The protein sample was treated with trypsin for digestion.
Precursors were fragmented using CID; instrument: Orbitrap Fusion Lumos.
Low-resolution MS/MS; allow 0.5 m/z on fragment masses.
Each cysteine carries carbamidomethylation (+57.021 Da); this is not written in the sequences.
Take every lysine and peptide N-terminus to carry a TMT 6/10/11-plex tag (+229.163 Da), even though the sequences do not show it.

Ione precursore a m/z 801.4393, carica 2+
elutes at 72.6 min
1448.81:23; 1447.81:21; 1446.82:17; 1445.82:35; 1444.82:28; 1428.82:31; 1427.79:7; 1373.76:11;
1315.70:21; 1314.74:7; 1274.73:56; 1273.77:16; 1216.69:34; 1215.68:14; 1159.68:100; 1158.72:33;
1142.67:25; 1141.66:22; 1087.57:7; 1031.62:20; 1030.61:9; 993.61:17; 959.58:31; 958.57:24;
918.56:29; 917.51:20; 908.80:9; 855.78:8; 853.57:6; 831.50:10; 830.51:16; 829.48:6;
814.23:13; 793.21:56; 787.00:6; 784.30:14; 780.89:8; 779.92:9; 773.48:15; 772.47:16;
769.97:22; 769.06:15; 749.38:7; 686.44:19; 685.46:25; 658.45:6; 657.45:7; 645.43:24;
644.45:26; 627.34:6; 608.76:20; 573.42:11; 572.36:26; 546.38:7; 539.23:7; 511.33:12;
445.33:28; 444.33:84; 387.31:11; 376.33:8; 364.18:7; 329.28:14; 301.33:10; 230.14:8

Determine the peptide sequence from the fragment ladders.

Precursor (2+) at m/z 801.4393: neutral mass 1600.864 Da.

The y-ion series, read from the C-terminus, with a start of 19.018 (water plus a proton):
y? 387.31: +368.29 = a gap, left open
y? 644.45: +257.14 = possibly A + W, or C(+57.02) + P, or E + Q, or R + T (order not shown)
y? 773.48: +129.03 = E
y? 830.51: +57.03 = G
y? 917.51: +87.00 = S
y? 1030.61: +113.10 = L/I
y? 1158.72: +128.11 = Q
y? 1273.77: +115.05 = D
From the final y ion to the whole peptide (MH+): 328.10 = V with the terminal +229.16

b series | from N-terminus | start H+ (1.007):
b1 329.28: +328.27 = V with the terminal +229.16
b2 444.33: +115.05 = D
b3 572.36: +128.03 = Q
b4 685.46: +113.10 = L/I
b5 772.47: +87.01 = S
b6 829.48: +57.01 = G
b7 958.57: +129.09 = E
b9 1215.68: +257.11 = possibly A + W, or C(+57.02) + P, or E + Q, or R + T (order not shown)
b10 1314.74: +99.06 = V
b11 1427.79: +113.05 = L/I
What is left from the last b ion to MH+ less water: 156.07 = R

So far the sequence reads VDQLSGE[257.11]VLR, with masses in place of the unread parts. I and L are not distinguished.

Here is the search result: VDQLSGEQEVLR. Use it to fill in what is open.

QE accounts for the 257.11 gap (calc. 257.101).
Calculated mass 1600.862 Da; observed 1600.864 Da.

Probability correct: 99%
Fragment ions:
444.33 → b(2)
1158.72 → y(10)
445.33 → b(2) iso1
644.45 → y(5)
572.36 → b(3)
685.46 → b(4)
958.57 → b(7)
1141.66 → y(10)-NH3
917.51 → y(8)
772.47 → b(5)
830.51 → y(7)
1273.77 → y(11)
773.48 → y(6)
329.28 → b(1)
1215.68 → b(9)
573.42 → b(3) iso1
387.31 → y(3)
831.50 → y(7) iso1
301.33 → a(1)
1030.61 → y(9)
1314.74 → b(10)
1427.79 → b(11)
657.45 → a(4)
627.34 → y(5)-NH3
829.48 → b(6)